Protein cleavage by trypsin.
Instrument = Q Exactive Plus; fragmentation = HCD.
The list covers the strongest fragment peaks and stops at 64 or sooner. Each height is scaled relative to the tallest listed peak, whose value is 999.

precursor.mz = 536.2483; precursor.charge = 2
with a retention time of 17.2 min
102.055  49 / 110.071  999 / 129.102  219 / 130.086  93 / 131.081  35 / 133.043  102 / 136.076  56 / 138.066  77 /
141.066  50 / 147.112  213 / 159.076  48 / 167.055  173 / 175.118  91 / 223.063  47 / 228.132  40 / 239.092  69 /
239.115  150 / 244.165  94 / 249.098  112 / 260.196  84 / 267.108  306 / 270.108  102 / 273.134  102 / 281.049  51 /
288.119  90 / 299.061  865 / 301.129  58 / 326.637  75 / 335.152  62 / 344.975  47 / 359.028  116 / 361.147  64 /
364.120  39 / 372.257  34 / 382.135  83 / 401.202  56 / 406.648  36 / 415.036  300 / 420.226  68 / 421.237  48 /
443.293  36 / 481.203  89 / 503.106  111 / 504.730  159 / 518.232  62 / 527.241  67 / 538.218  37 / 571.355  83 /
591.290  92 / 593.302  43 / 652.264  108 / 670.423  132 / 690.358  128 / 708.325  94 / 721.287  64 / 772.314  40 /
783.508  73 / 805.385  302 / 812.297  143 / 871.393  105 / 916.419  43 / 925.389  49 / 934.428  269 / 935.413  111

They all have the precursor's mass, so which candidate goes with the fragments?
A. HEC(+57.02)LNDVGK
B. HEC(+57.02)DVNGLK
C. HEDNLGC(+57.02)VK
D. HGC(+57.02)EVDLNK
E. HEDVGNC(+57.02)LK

HEDVGNC(+57.02)LK, choice E.

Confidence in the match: 0.99
Marked peaks: 102.055 -> immonium E; 110.071 -> immonium H; 129.102 -> y1-18; 130.086 -> y1-17; 133.043 -> immonium C(cam); 147.112 -> y1; 239.115 -> a2; 249.098 -> b2-18; 260.196 -> y2; 267.108 -> b2; 326.637 -> b6^2; 364.120 -> b3-18; 382.135 -> b3; 406.648 -> b7^2; 420.226 -> y3; 481.203 -> b4; 527.241 -> parent-18^2; 591.290 -> y5; 652.264 -> b6; 690.358 -> y6; 805.385 -> y7; 812.297 -> b7; 916.419 -> y8-18; 925.389 -> b8; 934.428 -> y8